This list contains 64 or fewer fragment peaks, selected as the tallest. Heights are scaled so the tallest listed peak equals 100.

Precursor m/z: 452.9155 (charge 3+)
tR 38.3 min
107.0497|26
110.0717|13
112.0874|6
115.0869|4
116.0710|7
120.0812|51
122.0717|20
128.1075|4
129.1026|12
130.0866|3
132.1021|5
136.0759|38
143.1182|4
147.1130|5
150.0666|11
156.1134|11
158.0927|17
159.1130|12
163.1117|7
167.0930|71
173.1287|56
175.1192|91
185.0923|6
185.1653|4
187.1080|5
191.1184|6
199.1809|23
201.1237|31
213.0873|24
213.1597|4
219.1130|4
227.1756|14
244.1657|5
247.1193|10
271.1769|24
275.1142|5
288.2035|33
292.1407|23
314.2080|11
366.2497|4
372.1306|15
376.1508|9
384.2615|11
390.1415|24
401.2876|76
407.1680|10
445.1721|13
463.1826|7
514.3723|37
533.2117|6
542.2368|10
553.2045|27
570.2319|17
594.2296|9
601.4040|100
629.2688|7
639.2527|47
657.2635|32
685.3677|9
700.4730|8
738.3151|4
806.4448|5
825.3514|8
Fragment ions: 175.1192 = y1; 288.2035 = y2; 401.2876 = y3; 514.3723 = y4; 601.4040 = y5; 700.4730 = y6; 292.1407 = b2; 407.1680 = b3; 570.2319 = b4; 657.2635 = b5; 158.0927 = y1-NH3; 271.1769 = y2-NH3; 384.2615 = y3-NH3; 639.2527 = b5-H2O; 738.3151 = b6-H2O; 825.3514 = b7-H2O; 167.0930 = a1; 542.2368 = a4; 629.2688 = a5; 159.1130 = int(SV-CO); 173.1287 = int(SL-CO); 185.0923 = int(PD-CO); 187.1080 = int(SV); 199.1809 = int(LL-CO); 201.1237 = int(SL); 213.0873 = int(PD); 227.1756 = int(LL); 314.2080 = int(SLL); 376.1508 = int(PDY); 463.1826 = int(PDYS); 110.0717 = immonium H; 112.0874 = immonium R-NH3; 136.0759 = immonium Y
Candidates:
* H[Carbamidomethyl]PDYSVSLLLR (prob. 50%)
* [Carbamidomethyl]-HPDYSVSLLLR (prob. 20%)
Same sequence; the site is what is uncertain.
Measured neutral mass: 1355.725 Da

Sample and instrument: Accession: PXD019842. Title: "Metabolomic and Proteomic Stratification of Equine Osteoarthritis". Organism: Equus caballus. Sample details: material: synovial fluid; extract: native (no depletion). Proteolysis was carried out with trypsin. Instrument used: Q Exactive.